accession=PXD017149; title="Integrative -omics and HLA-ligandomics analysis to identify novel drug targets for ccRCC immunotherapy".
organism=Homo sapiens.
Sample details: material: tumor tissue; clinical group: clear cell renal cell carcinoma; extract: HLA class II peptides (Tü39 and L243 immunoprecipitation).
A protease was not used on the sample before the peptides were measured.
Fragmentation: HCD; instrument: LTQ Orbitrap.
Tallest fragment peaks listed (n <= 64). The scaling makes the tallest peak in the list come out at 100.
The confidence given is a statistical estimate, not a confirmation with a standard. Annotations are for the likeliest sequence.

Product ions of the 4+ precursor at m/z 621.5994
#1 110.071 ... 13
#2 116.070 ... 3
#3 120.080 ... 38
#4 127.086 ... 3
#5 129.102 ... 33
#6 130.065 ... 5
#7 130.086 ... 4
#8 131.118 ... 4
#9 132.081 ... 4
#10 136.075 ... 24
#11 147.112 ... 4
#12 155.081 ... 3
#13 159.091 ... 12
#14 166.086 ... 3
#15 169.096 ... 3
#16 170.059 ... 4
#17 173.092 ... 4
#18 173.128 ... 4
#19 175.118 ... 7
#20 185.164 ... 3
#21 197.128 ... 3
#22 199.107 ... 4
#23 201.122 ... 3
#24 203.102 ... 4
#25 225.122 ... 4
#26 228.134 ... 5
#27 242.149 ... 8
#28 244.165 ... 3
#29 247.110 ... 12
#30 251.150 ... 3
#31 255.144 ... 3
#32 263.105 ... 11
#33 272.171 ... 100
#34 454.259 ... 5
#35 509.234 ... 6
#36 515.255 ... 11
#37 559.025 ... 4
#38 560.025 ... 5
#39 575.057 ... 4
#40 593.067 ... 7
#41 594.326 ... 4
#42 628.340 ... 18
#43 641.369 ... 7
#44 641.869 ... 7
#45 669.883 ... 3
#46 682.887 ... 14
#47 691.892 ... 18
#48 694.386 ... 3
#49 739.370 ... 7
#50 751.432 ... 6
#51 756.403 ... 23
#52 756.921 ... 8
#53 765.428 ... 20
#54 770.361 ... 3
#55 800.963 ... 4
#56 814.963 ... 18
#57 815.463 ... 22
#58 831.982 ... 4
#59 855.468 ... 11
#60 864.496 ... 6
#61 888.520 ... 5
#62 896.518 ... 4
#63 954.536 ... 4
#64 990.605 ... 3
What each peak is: y1 175.12; y2 272.17; y4 515.26; y5 628.34; y6 756.40; y7 855.47; y8 954.54; b2 242.15; b8 990.61; b10++ 641.37; b11++ 691.89; b12++ 765.43; b13++ 814.96; b14++ 864.50; y2-NH3 255.14; y6-NH3 739.37; b2-NH3 225.12; b11-H2O++ 682.89; b12-NH3++ 756.92; int. VQ 228.13; int. IH 251.15; imm H 110.07; imm F 120.08; imm Y 136.08; b10++ 13C 641.87; b13++ 13C 815.46
Plausible peptides:
1) LQKKEIHLYQTFVVQLQDPR	0.99
PTMs: none | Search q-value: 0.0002 | From protein: Cytokine receptor common subunit gamma (IL2RG, P31785) | Position in protein: 117-136 | Protein's organism: Homo sapiens | Residues whose order the peaks leave open: L1-Q2, K3-L8, Y9-Q10, Q17-D18